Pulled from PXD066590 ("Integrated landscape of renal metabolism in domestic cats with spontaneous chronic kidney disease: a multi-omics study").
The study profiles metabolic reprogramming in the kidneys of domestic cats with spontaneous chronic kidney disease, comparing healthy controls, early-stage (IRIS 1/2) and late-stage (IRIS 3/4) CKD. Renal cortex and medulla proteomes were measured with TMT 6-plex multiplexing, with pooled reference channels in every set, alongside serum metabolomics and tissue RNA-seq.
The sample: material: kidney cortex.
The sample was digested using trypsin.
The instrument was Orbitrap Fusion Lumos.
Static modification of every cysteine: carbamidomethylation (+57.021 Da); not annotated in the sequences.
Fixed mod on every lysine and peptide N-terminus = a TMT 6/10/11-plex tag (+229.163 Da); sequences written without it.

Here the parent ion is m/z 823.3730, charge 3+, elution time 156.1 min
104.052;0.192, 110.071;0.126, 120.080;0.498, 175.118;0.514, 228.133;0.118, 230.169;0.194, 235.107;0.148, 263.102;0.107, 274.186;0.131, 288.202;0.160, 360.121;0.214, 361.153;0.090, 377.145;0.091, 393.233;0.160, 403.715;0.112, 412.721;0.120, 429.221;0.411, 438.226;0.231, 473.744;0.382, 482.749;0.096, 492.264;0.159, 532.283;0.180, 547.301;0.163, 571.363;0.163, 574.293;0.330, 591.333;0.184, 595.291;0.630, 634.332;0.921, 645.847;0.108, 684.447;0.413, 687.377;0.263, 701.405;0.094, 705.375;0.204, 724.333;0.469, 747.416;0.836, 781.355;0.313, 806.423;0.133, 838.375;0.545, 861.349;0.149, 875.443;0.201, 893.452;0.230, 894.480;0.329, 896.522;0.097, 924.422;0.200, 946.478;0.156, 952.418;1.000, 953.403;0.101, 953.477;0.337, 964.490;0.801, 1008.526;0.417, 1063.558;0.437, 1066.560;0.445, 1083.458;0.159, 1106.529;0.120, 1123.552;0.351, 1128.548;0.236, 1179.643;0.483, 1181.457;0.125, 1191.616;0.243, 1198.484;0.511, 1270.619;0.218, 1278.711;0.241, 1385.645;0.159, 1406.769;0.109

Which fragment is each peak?
175.12  y1 +R
274.19  y2 +V
547.30  y4 +CL
634.33  y5 +S
747.42  y6 +I
894.48  y7 +F
1008.53  y8 +N
1123.55  y9 +D
1270.62  y10 +F
1385.65  y11 +D
393.23  b1 +Y
595.29  b3 +SD
724.33  b4 +E
781.36  b5 +G
838.38  b6 +G
952.42  b7 +N
1083.46  b8 +M
1198.48  b9 +D
1106.53  y9-NH3
1181.46  b9-NH3
924.42  a7
235.11  internal DF-CO
263.10  internal DF
361.15  internal ISC
377.15  internal FDN
104.05  imm. M
120.08  imm. F
230.17  whole tag

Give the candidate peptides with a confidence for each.
YSDEGGNMDFDNFISCLVR, firm
Probable co-eluting peptide: FDVNTSAVQVLIEHIGNLDR, 3+, precursor 823.78. Ions: b2 492.26, y5 574.29, b3 591.33, y6 687.38, b4 705.38, b5 806.42, b6 893.45, y8 953.48, b7 964.49, b8 1063.56, y9 1066.56, y10 1179.64, b9 1191.62, y11 1278.71, y12 1406.77